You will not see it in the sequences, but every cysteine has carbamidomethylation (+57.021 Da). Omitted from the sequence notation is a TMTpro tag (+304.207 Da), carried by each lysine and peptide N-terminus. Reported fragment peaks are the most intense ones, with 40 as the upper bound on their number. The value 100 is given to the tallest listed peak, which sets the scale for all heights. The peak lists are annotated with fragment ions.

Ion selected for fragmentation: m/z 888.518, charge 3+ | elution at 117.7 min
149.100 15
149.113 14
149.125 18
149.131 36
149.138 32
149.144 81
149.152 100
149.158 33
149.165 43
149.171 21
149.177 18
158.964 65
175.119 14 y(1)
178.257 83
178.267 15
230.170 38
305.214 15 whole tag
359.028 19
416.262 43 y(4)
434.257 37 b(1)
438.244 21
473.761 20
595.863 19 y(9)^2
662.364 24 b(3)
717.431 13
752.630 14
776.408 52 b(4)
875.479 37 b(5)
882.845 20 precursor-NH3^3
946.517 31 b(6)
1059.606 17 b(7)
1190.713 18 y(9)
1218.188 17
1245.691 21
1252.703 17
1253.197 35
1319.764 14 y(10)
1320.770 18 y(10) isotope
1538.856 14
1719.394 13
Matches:
  EVENVAITALEGLKGDLAGR: confident, 99%
Modified residues: only the fixed ones; Monoisotopic mass: 2662.5151 Da; Bonds covered: 10 of 19; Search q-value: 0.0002; Organism: Mus musculus; Precursor neutral mass: 2662.532 Da; Residues whose order the peaks leave open: V2-E3, T8-L10, G12-D16, L17-G19

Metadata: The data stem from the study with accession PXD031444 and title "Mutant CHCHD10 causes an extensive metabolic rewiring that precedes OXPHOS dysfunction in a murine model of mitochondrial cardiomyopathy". The biological material was derived from Mus musculus. Conditions of this sample: material: heart. The proteins had been digested by trypsin. Instrument: Orbitrap Fusion Lumos (fragmentation by HCD).